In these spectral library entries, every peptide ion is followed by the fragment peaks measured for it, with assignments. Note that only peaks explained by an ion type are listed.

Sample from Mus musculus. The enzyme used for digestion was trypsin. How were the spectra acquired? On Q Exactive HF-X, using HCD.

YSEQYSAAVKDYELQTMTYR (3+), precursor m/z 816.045
175.119=58 y1, 223.108=74 a2, 230.113=34 int. QT
233.092=46 b2-H2O, 251.103=55 b2, 329.182=16 int. SAAV
345.140=43 int. SEQ, 362.135=43 b3-H2O, 439.230=28 y3
490.191=13 b4-H2O, 508.203=29 b4, 570.272=31 y4
671.320=86 y5, 724.346=50 y11(2+), 799.376=100 y6
912.459=72 y7, 913.458=75 y7 M+1, 969.968=78 y16(2+)
1025.485=43 y17-NH3(2+), 1041.504=44 y8, 1098.515=41 y18(2+)
1142.044=42 y19(2+), 1204.570=42 y9, 1302.562=10 y10-NH3
1319.593=76 y10, 1447.688=58 y11
Estimated probability: 0.99

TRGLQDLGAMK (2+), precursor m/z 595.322
84.045=18 imm Q-NH3, 84.081=47 imm K-NH3, 86.097=77 imm L/I
104.053=60 imm M, 129.102=100 y1-H2O, 147.113=66 y1
241.129=10 b2-NH3, 278.153=35 y2, 406.214=14 y4
671.346=47 b6, 841.451=17 b8, 884.495=16 a9
912.491=41 b9, 932.487=6 y9, 1015.535=13 a10
1043.529=22 b10
Estimated probability: 0.99

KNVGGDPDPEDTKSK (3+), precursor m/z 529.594
129.102=58 y1-H2O, 147.113=12 y1, 214.118=8 int. VGG
342.129=7 int. DPE, 342.214=10 b3, 393.702=10 y7-H2O(2+)
402.709=69 y7(2+), 463.285=12 y4, 571.283=100 b6
623.287=4 y12(2+), 707.361=20 y6, 783.365=38 b8
786.397=6 y7-H2O, 804.410=63 y7, 919.431=5 y8
Estimated probability: 0.99

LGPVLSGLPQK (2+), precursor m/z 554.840
84.045=3 imm Q-NH3, 84.081=11 imm K-NH3, 86.097=100 imm L/I
129.102=19 y1-H2O, 254.150=6 int. GPV, 310.211=4 int. PVL
339.239=7 a4, 367.233=3 b4, 372.224=25 y3
469.787=7 y9(2+), 542.334=6 y5, 629.362=18 y6
742.445=26 y7, 841.512=6 y8, 938.567=2 y9
995.587=2 y10
Estimated probability: 0.99

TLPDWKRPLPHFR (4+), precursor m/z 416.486
120.081=18 imm F, 159.092=32 imm W, 175.119=30 y1
185.092=11 int. PD-CO, 187.144=100 a2, 213.087=14 int. PD
215.139=11 b2, 278.653=4 y4(2+), 322.187=4 y2
362.952=6 y11(4+), 363.204=5 y11(4+) M+1, 483.602=29 y11(3+)
525.819=8 y8(2+), 556.299=12 y4, 618.859=39 y9(2+)
676.372=48 y10(2+), 766.436=9 y6, 905.515=1 y7-NH3
Estimated probability: 0.99